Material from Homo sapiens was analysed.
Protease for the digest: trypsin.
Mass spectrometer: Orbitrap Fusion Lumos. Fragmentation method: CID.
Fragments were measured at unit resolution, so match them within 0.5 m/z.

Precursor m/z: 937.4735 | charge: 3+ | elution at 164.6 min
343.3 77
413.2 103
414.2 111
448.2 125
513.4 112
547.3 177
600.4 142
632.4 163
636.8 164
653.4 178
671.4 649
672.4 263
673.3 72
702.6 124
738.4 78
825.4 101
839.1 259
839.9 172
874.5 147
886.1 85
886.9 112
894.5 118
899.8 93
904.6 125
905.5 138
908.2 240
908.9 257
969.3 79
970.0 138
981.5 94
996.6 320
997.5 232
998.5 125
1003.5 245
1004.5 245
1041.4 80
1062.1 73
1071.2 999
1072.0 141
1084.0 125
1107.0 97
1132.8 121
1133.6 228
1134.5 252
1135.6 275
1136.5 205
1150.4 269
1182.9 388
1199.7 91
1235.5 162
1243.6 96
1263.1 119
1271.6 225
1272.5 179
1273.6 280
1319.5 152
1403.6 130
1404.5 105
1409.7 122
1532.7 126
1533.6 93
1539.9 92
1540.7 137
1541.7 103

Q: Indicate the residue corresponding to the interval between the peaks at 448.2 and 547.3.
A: Delta = 99.1; match: valine (V) (residue mass 99.1).

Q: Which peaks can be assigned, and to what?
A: 448.2 (y3 +C[Carbamidomethyl]IR), 547.3 (y4 +V), 874.5 (y7 +NNV), 1003.5 (y8 +E), 1134.5 (y9 +M), 1271.6 (y10 +H), 908.2 (y15^2), 343.3 (b1 +[TMT6plex]-L), 414.2 (b2 +A), 513.4 (b3 +V), 600.4 (b4 +S), 671.4 (b5 +A), 996.6 (b8 +PPM), 1539.9 (b13), 839.1 (b14^2 +H), 904.6 (b15^2 +M), 969.3 (b16^2 +E), 1132.8 (b19^2 +NNV), 653.4 (b5-H2O), 672.4 (b5+i), 997.5 (b8+i), 1272.5 (y10+i)

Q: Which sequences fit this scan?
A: [TMT6plex]-LAVSAPPMPSVEMHMENNVVC[Carbamidomethyl]IR, probability 0.99

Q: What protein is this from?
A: mRNA (2'-O-methyladenosine-N(6)-)-methyltransferase (PCIF1, Q9H4Z3), residues 409 to 431.